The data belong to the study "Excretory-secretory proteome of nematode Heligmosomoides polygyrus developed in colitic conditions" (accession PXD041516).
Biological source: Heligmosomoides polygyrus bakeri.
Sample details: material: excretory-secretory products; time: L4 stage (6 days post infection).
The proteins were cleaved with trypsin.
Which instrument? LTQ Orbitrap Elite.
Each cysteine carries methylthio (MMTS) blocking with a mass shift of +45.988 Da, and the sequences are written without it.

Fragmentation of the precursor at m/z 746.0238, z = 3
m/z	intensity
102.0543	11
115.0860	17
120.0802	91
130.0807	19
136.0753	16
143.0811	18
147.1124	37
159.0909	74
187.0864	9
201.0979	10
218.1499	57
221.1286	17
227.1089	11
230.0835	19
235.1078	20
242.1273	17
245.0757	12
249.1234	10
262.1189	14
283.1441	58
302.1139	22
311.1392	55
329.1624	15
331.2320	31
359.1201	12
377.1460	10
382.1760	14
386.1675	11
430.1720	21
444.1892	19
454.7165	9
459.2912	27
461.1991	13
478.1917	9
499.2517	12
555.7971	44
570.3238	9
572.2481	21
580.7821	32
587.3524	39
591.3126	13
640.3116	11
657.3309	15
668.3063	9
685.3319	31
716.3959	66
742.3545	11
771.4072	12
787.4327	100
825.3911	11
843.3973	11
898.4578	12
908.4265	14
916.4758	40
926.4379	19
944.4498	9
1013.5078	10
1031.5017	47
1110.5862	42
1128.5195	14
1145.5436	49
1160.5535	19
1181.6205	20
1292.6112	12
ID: AAWDQLGTTFNDEAQ(deam)QQLAK, 98%
Mods: deamidation on Q15; Formula: C97H146N26O35; Mass error: +2.3 ppm; Cleavages seen: 18 of 19; Order not fixed by the main ion series: none
What each peak is:
ion	m/z
y1	147.11
y2	218.15
y3	331.23
y4	459.29
y5	587.35
y6	716.40
y7	787.43
y8	916.48
y9	1031.50
y10	1145.54
y11	1292.61
b2	143.08
b3	329.16
b4	444.19
b5	572.25
b6	685.33
b7	742.35
b8	843.40
b9	944.45
y5-NH3	570.32
y8-H2O	898.46
y10-NH3	1128.52
b6-NH3	668.31
b8-H2O	825.39
b9-H2O	926.44
a2	115.09
internal TF-CO	221.13
internal DE	245.08
internal TF	249.12
internal FN	262.12
internal WD	302.11
internal NDE	359.12
internal FND	377.15
internal Q(deam)QQ	386.17
internal WDQ	430.17
internal TFND	478.19
internal Q(deam)QQL	499.25
imm. E	102.05
imm. F	120.08
imm. W	159.09